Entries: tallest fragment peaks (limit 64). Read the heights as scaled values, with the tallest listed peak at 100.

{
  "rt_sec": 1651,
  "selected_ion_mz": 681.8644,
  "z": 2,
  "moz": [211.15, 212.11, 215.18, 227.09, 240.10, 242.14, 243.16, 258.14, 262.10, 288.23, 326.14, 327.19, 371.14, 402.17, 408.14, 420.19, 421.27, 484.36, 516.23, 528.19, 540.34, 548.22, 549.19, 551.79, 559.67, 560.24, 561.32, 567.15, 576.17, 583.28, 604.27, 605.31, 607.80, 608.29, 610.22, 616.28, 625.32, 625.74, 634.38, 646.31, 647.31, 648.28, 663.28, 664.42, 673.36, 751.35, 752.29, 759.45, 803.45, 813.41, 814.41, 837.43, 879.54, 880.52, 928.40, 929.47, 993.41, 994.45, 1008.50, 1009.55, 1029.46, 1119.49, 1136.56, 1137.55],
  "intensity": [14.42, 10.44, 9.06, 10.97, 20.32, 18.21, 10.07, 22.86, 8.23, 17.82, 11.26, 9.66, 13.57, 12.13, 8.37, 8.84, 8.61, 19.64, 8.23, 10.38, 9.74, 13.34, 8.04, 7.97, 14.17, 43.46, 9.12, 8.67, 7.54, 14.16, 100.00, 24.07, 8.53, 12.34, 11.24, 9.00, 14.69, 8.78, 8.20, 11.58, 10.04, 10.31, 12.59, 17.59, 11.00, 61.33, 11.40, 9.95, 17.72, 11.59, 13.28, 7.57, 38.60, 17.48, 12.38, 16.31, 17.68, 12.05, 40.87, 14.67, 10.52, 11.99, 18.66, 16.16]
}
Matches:
- LLQEKFPNMSR 99%
Modified residues: none
Chemical formula: C60H99N17O17S
Calculated mass: 1361.7126 Da
Share of listed intensity explained: 41%
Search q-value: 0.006
Protein match: Suppressor of SWI4 1 homolog (PPAN, Q9NQ55)
Position in protein: 213-223
Protein's organism: Homo sapiens
Observed mass: 1361.714 Da
Stretches of unproven order: P7-M9, S10-R11
Matched peaks:
- b2+, 227.09
- y2+, 262.10
- b4+, 484.36
- y5+, 604.27
- y5+ 13C, 605.31
- y10++, 625.32
- y6+, 751.35
- y6+ 13C, 752.29
- b6+, 759.45
- y7+, 879.54
- y7+ 13C, 880.52
- y8+, 1008.50
- y8+ 13C, 1009.55
- y9-NH3+, 1119.49
- y9+, 1136.56
- y9+ 13C, 1137.55

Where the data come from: The sample under study is from Homo sapiens. Proximity labeling with split TurboID in HEK293A cells co-transfected with NTD-RRP1B and CTD-PP1g, labeled with biotin for 4 h, to identify proteins near the RRP1B–PP1γ complex. Biotinylated proteins were affinity-purified and either digested on-bead or separated by SDS-PAGE. Sample conditions: strain: HEK293A; material: cells; genotype: co-transfected NTD-RRP1B and CTD-PP1g split TurboID; treatment: biotin labeling; time: 4 h biotin labeling; extract: streptavidin affinity purification, on-bead digestion. Cleavage enzyme: trypsin. These are HCD spectra acquired on LTQ Orbitrap. The fragment scans are low resolution (about ±0.5 m/z).